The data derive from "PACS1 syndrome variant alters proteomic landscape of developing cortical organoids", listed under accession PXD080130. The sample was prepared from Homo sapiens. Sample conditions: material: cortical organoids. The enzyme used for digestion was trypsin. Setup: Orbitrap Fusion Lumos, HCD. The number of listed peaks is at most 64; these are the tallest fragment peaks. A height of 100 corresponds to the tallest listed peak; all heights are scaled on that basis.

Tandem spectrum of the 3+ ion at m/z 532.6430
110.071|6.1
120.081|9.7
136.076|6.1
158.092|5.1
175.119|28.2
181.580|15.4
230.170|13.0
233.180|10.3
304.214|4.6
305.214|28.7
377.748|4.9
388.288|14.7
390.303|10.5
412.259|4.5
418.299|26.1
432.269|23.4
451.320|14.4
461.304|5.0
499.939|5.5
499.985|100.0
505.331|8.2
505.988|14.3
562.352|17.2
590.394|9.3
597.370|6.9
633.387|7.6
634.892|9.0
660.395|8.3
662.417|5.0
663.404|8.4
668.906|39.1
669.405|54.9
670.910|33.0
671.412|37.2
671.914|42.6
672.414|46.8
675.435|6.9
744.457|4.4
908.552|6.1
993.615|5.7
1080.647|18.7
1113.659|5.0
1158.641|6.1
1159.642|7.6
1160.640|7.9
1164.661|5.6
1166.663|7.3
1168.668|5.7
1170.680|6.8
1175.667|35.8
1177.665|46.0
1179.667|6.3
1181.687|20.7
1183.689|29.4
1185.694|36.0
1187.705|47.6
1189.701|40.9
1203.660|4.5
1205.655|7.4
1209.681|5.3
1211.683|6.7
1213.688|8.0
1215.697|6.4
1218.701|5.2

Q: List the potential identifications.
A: [TMTpro]-LSGLS[Phospho]FK[TMTpro]R (0.99)

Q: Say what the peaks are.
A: p-H3PO4^3+ = 499.985 | whole tag = 305.214 | y1 = 175.119 | b1 = 418.299 | y7-H3PO4 = 1080.647 | b3 = 562.352 | a1 = 390.303 | imm F = 120.081 | y2-NH3 = 590.394 | b2 = 505.331 | b4 = 675.435 | y6-H3PO4 = 993.615 | y1-NH3 = 158.092 | b7-H3PO4^2+ = 662.417 | y3^2+ = 377.748 | y2^2+ = 304.214 | y4-H3PO4^2+ = 412.259 | b5-H3PO4 = 744.457

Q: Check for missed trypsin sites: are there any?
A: 1, namely after K7.

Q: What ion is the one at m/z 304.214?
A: m/z 304.214 is y2^2+: the last 2 residues (KR), charge 2+.